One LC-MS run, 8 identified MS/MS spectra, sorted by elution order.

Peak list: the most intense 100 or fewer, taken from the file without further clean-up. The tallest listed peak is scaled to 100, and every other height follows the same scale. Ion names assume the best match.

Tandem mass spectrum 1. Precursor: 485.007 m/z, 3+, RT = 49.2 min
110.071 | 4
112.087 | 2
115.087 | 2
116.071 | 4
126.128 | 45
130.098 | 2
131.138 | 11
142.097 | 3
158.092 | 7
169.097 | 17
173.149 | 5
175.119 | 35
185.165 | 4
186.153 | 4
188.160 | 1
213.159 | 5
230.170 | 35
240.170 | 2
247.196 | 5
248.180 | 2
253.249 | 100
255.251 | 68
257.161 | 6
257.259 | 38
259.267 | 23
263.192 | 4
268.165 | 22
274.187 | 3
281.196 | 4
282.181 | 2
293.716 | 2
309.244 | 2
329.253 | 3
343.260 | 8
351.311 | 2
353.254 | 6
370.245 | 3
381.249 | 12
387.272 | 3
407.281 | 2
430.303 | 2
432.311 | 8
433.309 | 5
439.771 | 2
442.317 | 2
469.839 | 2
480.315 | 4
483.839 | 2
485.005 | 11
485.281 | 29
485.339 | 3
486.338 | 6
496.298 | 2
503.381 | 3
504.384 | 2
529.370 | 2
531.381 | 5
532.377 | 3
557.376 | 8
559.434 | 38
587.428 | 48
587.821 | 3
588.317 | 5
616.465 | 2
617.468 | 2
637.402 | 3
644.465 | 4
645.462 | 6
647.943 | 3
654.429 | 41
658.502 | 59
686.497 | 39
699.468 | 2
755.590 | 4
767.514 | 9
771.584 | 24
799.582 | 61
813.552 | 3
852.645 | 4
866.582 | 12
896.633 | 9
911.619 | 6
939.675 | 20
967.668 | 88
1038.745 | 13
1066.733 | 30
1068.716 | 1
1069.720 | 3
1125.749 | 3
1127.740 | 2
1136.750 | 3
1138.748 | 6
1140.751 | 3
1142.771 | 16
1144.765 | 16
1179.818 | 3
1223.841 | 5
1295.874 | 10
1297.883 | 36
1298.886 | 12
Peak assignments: 175.119 y1, 274.187 y2, 387.272 y3, 557.376 y5, 654.429 y6, 767.514 y7, 866.582 y8, 587.428 b1, 686.497 b2, 799.582 b3, 896.633 b4, 967.668 b5, 1066.733 b6, 1179.818 b7, 158.092 y1-NH3, 257.161 y2-NH3, 370.245 y3-NH3, 637.402 y6-NH3, 559.434 a1, 658.502 a2, 771.584 a3, 939.675 a5, 1038.745 a6, 485.005 precursor 3+, 169.097 internal-PA, 185.165 internal-VL-CO, 213.159 internal-VL, 268.165 internal-PAV, 282.181 internal-LPA, 381.249 internal-VLPA, 480.315 internal-PAVIV, 112.087 immonium R-NH3, 230.170 intact tag, 126.128 tag reporter, 131.138 tag reporter, 485.339 precursor 3+ M+1
Peptide: [TMT6plex]-K[TMT6plex]VLPAVIVR
Confidence in the match: 0.99
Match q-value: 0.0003; Residues whose order the peaks leave open: none

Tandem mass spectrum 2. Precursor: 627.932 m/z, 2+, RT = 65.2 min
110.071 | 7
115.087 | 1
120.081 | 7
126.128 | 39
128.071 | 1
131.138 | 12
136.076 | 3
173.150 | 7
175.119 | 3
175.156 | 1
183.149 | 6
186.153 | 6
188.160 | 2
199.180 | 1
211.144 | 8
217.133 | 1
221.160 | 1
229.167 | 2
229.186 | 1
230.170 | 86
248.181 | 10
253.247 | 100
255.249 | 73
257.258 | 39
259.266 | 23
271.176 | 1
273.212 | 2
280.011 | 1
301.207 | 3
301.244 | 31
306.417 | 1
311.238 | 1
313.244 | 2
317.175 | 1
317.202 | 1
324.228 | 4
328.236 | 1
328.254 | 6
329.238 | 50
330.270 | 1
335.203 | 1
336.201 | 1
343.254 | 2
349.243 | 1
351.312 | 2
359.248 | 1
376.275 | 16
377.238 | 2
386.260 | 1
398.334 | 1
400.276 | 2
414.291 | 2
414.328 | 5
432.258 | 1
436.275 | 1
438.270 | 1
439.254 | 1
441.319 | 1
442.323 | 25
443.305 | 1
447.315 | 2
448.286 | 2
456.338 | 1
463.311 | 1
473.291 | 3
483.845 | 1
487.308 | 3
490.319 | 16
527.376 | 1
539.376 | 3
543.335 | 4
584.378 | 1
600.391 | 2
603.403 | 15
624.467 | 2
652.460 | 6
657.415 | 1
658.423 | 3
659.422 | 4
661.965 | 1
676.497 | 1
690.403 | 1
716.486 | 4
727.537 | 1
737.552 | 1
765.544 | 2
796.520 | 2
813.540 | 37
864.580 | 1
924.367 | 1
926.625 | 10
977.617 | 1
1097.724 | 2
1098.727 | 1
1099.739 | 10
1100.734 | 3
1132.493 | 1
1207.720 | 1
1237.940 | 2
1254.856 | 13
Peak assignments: 376.275 y1, 490.319 y2, 603.403 y3, 716.486 y4, 813.540 y5, 926.625 y6, 329.238 b1, 442.323 b2, 539.376 b3, 652.460 b4, 765.544 b5, 359.248 y1-NH3, 473.291 y2-NH3, 796.520 y5-NH3, 301.244 a1, 414.328 a2, 624.467 a4, 737.552 a5, 1254.856 precursor, 324.228 internal-LPL, 438.270 internal-PLLN, 230.170 intact tag, 126.128 tag reporter, 131.138 tag reporter
Peptide: [TMT6plex]-VLPLLNK[TMT6plex]
Confidence in the match: 0.98
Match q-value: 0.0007; Residues whose order the peaks leave open: none

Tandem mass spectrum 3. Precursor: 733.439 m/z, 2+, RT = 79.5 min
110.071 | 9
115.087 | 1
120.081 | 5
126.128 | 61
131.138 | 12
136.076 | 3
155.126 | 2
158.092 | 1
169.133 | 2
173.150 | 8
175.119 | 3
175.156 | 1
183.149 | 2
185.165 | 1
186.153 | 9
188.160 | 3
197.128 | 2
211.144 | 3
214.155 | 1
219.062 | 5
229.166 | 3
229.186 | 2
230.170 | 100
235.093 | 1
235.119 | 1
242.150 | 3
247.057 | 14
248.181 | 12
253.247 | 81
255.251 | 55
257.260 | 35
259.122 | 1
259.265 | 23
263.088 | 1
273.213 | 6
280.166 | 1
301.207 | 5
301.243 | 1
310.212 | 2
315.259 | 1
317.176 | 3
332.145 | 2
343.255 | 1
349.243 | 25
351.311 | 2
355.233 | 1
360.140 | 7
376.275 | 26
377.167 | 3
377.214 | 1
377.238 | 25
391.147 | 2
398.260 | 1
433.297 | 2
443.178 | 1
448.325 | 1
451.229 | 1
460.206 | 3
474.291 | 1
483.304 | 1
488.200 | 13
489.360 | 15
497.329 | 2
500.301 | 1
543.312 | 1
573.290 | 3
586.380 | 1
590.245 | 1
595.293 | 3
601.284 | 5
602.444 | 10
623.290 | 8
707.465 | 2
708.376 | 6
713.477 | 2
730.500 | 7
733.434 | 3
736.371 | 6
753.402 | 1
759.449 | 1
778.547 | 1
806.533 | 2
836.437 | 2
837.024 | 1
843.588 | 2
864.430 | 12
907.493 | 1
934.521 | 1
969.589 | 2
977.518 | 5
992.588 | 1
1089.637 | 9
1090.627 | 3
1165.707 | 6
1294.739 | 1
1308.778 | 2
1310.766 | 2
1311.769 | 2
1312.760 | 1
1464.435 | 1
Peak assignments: 376.275 y1, 489.360 y2, 602.444 y3, 730.500 y4, 843.588 y5, 992.588 y6, 1089.637 y7, 377.238 b1, 474.291 b2, 623.290 b3, 736.371 b4, 864.430 b5, 977.518 b6, 713.477 y4-NH3, 349.243 a1, 595.293 a3, 708.376 a4, 836.437 a5, 733.434 precursor 2+, 355.233 internal-IQI, 360.140 internal-PC[+45.9877]I, 391.147 internal-C[+45.9877]IQ, 488.200 internal-PC[+45.9877]IQ, 601.284 internal-PC[+45.9877]IQI, 120.081 immonium F, 230.170 intact tag, 126.128 tag reporter, 131.138 tag reporter
Peptide: [+229.1629]-FPC[+45.9877]IQIIK[+229.1629]
Confidence in the match: 0.90

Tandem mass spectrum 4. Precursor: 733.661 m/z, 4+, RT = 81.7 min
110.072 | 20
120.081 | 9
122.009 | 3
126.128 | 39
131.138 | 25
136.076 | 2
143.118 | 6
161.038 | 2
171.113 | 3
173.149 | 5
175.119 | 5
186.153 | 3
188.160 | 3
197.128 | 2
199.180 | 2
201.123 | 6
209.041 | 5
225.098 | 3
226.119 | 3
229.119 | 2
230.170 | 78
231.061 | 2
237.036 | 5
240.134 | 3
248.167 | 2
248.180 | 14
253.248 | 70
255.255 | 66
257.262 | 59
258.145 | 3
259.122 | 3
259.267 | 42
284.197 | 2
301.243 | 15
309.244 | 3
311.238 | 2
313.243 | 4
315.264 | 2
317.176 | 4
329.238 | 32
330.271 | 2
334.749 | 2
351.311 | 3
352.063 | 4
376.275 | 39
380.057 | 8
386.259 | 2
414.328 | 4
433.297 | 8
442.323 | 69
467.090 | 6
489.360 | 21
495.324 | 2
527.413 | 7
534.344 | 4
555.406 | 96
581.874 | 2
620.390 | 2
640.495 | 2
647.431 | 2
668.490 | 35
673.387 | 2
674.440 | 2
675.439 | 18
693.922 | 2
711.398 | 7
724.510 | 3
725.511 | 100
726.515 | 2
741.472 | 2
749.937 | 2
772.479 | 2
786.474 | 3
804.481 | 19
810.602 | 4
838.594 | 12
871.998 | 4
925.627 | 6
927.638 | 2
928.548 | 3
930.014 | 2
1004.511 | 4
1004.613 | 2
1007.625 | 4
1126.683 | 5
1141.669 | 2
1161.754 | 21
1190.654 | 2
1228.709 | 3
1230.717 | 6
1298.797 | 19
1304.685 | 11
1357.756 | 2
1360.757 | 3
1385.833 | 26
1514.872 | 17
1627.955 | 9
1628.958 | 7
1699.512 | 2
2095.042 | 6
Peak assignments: 376.275 y1, 489.360 y2, 675.439 y3, 804.481 y4, 1298.797 y6, 1385.833 y7, 1514.872 y8, 1627.955 y9, 871.998 y10 2+, 329.238 b1, 442.323 b2, 555.406 b3, 668.490 b4, 725.511 b5, 838.594 b6, 925.627 b7, 1304.685 b10, 786.474 y4-H2O, 301.243 a1, 414.328 a2, 527.413 a3, 640.495 a4, 810.602 a6, 143.118 internal-LG-CO, 171.113 internal-LG, 201.123 internal-LS, 209.041 internal-SC[+45.9877]-CO, 225.098 internal-SH, 229.119 internal-DL, 231.061 internal-DD, 237.036 internal-SC[+45.9877], 240.134 internal-GLS-H2O, 258.145 internal-GLS, 284.197 internal-LLG, 352.063 internal-SC[+45.9877]D, 380.057 internal-C[+45.9877]DD, 467.090 internal-SC[+45.9877]DD, 495.324 internal-HK[+229.1629], 673.387 internal-K[+229.1629]EW, 711.398 internal-ESHK[+229.1629], 110.072 immonium H, 230.170 intact tag, 126.128 tag reporter, 131.138 tag reporter, 726.515 b5 M+1, 1628.958 y9 M+1
Peptide: [+229.1629]-VLLLGLSC[+45.9877]DDLESHK[+229.1629]EWIK[+229.1629]
Confidence in the match: 0.90

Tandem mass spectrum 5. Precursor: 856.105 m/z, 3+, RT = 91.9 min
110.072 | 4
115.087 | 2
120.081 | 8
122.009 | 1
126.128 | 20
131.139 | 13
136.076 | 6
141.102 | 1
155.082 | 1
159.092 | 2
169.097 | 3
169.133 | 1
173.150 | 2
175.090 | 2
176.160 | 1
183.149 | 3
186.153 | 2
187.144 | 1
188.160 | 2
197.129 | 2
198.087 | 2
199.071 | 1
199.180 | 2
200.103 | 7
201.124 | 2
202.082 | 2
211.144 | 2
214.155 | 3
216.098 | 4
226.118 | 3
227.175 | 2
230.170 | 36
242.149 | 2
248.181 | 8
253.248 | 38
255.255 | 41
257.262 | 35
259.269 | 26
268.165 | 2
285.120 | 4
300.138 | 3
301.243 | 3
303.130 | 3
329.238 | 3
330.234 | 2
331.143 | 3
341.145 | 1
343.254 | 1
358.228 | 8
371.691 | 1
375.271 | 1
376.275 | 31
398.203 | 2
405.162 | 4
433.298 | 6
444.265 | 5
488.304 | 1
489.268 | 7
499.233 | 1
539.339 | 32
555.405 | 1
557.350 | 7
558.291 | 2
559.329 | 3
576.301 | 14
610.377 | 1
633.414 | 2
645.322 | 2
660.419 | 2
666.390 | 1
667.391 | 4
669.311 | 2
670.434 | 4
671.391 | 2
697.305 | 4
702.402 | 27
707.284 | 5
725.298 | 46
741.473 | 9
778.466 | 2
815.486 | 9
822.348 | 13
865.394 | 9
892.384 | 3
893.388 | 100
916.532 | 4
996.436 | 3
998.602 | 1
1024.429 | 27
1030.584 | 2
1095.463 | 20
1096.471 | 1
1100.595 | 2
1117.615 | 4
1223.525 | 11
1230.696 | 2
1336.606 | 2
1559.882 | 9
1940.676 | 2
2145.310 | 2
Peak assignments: 376.275 y1, 539.339 y2, 702.402 y3, 815.486 y4, 916.532 y5, 1030.584 y6, 1117.615 y7, 1230.696 y8, 358.228 b1, 489.268 b2, 576.301 b3, 725.298 b4, 822.348 b5, 893.388 b6, 1024.429 b7, 1095.463 b8, 1223.525 b9, 1336.606 b10, 558.291 b3-H2O, 707.284 b4-H2O, 330.234 a1, 697.305 a4, 865.394 a6, 996.436 a7, 141.102 internal-PA-CO, 169.097 internal-PA, 198.087 internal-NT-H2O, 199.180 internal-LL-CO, 200.103 internal-AQ, 201.124 internal-LS, 202.082 internal-SN, 214.155 internal-QL-CO, 216.098 internal-NT, 227.175 internal-LL, 242.149 internal-QL, 285.120 internal-SNT-H2O, 300.138 internal-PAM, 303.130 internal-SNT, 331.143 internal-MAQ, 499.233 internal-PAMAQ, 136.076 immonium Y, 230.170 intact tag, 126.128 tag reporter, 131.139 tag reporter, 1096.471 b8 M+1
Peptide: [+229.1629]-QMSC[+45.9877]PAMAQLLSNTLYYK[+229.1629]
Confidence in the match: 0.90

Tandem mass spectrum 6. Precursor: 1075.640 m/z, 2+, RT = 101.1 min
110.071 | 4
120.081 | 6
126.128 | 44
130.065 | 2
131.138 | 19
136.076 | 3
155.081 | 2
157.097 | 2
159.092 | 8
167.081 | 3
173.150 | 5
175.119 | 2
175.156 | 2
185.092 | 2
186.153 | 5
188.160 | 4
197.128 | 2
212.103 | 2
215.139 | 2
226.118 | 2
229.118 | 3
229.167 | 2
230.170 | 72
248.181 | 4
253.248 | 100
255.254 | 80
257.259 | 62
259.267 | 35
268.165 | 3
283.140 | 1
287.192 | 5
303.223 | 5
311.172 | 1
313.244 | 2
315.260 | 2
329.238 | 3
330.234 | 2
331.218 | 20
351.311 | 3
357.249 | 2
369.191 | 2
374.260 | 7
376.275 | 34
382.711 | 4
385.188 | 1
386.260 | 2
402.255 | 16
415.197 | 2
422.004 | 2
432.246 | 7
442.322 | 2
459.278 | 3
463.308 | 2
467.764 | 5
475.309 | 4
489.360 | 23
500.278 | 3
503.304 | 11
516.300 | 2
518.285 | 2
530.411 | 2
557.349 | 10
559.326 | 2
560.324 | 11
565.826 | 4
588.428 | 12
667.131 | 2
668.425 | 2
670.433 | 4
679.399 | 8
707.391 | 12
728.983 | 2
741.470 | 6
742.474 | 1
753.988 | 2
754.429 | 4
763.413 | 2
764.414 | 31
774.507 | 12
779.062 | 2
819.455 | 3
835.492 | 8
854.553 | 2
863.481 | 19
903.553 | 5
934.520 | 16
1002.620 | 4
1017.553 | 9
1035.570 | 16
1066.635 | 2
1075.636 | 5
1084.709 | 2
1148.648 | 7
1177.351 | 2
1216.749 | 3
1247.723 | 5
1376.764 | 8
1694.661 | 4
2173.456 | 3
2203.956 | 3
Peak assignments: 376.275 y1, 489.360 y2, 588.428 y3, 774.507 y4, 903.553 y5, 1002.620 y6, 1216.749 y8, 331.218 b1, 402.255 b2, 503.304 b3, 560.324 b4, 707.391 b5, 764.414 b6, 863.481 b7, 934.520 b8, 1035.570 b9, 1148.648 b10, 1247.723 b11, 1376.764 b12, 1017.553 b9-H2O, 303.223 a1, 374.260 a2, 475.309 a3, 679.399 a5, 835.492 a7, 1066.635 precursor-H2O 2+, 1075.636 precursor 2+, 415.197 internal-VEW, 120.081 immonium F, 159.092 immonium W, 230.170 intact tag, 126.128 tag reporter, 131.138 tag reporter
Peptide: [TMT6plex]-TATGFGVATLVEWVLK[TMT6plex]
Confidence in the match: 0.99
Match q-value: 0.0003; Residues whose order the peaks leave open: none

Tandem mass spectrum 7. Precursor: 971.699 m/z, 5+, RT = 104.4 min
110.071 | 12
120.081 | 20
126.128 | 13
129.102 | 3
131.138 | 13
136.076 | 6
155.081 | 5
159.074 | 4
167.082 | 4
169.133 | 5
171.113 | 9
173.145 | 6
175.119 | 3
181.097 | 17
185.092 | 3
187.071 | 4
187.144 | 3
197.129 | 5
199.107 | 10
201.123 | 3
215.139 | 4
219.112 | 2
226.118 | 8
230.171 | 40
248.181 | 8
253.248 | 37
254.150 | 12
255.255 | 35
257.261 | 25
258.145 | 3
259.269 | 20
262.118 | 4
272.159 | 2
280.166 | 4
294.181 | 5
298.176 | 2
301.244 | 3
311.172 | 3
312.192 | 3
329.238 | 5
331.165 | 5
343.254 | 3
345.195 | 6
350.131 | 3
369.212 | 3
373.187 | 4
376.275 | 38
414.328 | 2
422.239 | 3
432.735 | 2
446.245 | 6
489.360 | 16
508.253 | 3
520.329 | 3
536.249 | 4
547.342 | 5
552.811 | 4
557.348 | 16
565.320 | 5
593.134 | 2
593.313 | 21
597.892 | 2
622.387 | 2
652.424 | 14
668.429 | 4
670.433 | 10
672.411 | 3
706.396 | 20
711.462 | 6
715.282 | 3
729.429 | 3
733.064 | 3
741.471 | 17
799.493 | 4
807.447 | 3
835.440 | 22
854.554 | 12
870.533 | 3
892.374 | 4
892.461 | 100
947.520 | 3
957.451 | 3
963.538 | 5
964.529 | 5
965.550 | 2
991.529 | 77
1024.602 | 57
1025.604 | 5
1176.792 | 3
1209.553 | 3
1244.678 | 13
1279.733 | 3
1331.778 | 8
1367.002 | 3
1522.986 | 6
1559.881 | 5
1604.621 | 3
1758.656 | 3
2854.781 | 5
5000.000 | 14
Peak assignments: 376.275 y1, 489.360 y2, 652.424 y3, 799.493 y4, 870.533 y5, 1024.602 y7, 345.195 b1, 446.245 b2, 593.313 b3, 706.396 b4, 835.440 b5, 892.461 b6, 991.529 b7, 1244.678 b10-H2O, 565.320 a3, 807.447 a5, 963.538 a7, 155.081 internal-PG, 171.113 internal-LG, 181.097 internal-PT-H2O, 187.071 internal-EG, 187.144 internal-TL-CO, 197.129 internal-TL-H2O, 199.107 internal-PT, 201.123 internal-SL, 215.139 internal-TL, 219.112 internal-AF, 226.118 internal-PGA, 254.150 internal-LAS-H2O, 262.118 internal-FN, 272.159 internal-LAS, 280.166 internal-SLP-H2O, 294.181 internal-LPT-H2O, 298.176 internal-SLP, 312.192 internal-LPT, 369.212 internal-ASLP, 373.187 internal-PGAF, 536.249 internal-PGAFY, 110.071 immonium H, 120.081 immonium F, 136.076 immonium Y, 230.171 intact tag, 126.128 tag reporter, 131.138 tag reporter, 1025.604 y7 M+1
Peptide: [TMT6plex]-DTFLEGVLASLPTLGAGESAFNIHFEWDHEM[Oxidation]GIPGAFYIK[TMT6plex]
Confidence in the match: 0.90
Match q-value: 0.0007; Residues whose order the peaks leave open: L8-I33, P34-G35

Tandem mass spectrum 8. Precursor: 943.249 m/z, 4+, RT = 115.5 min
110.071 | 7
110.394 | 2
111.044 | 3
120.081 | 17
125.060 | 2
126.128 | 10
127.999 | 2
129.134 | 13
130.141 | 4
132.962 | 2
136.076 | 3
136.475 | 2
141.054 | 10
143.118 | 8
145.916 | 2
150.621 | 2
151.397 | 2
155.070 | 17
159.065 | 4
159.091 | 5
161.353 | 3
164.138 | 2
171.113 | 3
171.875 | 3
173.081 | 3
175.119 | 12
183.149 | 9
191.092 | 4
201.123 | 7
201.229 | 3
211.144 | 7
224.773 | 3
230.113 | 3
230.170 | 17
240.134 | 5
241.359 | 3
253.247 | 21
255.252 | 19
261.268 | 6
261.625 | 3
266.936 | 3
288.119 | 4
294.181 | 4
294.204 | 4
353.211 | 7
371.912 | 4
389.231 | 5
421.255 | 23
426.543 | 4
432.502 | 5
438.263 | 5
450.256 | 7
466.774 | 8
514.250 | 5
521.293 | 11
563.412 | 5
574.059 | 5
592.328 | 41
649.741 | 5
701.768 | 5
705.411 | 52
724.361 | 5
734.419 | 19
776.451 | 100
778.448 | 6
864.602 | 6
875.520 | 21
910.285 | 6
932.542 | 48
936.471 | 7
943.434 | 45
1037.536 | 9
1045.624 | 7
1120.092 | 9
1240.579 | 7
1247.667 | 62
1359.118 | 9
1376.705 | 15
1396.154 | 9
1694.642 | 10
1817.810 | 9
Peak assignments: 175.119 y1, 421.255 y3, 734.419 y6, 936.471 y8, 1037.536 y9, 1247.667 y11, 1376.705 y12, 450.256 b2, 521.293 b3, 592.328 b4, 705.411 b5, 776.451 b6, 875.520 b7, 932.542 b8, 1045.624 b9, 143.118 internal-AV-CO, 171.113 internal-AV, 183.149 internal-PL-CO, 201.123 internal-IS, 211.144 internal-PL, 230.113 internal-AGT, 288.119 internal-SEA, 514.250 internal-PLTSD, 120.081 immonium F, 136.076 immonium Y, 230.170 intact tag, 126.128 tag reporter, 129.134 tag reporter, 130.141 tag reporter
Peptide: [+229.1629]-YGAALAVGISC[+45.9877]AGTGLSEAISLLEPLTSDVVDFVR
Confidence in the match: 0.90

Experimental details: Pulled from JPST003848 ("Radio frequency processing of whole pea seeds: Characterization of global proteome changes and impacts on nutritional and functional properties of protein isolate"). Species: Lathyrus oleraceus subsp. oleraceus. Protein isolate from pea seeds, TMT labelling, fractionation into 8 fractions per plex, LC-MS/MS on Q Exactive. Conditions of this sample: material: seed protein isolate. The proteins underwent trypsin digestion. Tandem mass spectra were obtained on Q Exactive.